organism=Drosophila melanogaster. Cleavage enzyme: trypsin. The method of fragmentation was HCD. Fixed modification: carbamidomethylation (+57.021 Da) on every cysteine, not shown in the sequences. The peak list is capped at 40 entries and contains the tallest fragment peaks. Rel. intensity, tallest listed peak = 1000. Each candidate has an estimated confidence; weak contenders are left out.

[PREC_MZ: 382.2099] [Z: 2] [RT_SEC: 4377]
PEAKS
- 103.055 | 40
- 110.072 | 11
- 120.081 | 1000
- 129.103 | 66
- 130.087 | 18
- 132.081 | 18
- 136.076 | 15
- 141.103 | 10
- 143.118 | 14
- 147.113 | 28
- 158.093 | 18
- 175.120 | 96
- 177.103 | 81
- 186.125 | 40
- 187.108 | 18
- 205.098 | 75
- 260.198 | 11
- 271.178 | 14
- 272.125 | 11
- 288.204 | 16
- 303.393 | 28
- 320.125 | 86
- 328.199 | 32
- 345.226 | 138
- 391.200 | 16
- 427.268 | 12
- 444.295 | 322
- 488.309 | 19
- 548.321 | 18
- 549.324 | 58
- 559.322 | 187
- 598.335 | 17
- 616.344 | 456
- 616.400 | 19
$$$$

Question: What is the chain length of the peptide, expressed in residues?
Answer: The peptide has 7 residues.

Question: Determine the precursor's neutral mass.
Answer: 762.405 Da [(m/z − 1.00728) × 2].

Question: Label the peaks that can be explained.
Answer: 120.081 = immonium F | 158.093 = y1-NH3 | 175.120 = y1 | 177.103 = a2 | 205.098 = b2 | 271.178 = y2-NH3 | 272.125 = internal-GDV | 288.204 = y2 | 320.125 = b3 | 328.199 = y3-NH3 | 345.226 = y3 | 427.268 = y4-NH3 | 444.295 = y4 | 559.322 = y5 | 598.335 = y6-H2O | 616.344 = y6

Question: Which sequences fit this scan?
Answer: FGDVGLR - 99%

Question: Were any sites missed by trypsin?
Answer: No.

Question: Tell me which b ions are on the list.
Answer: b2 and b3.

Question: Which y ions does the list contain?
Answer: y1, y2, y3, y4, y5 and y6.

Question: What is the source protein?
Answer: RE37361p (Sardh, Q8IGS5), residues 699 to 705 (shared; other genes: 1).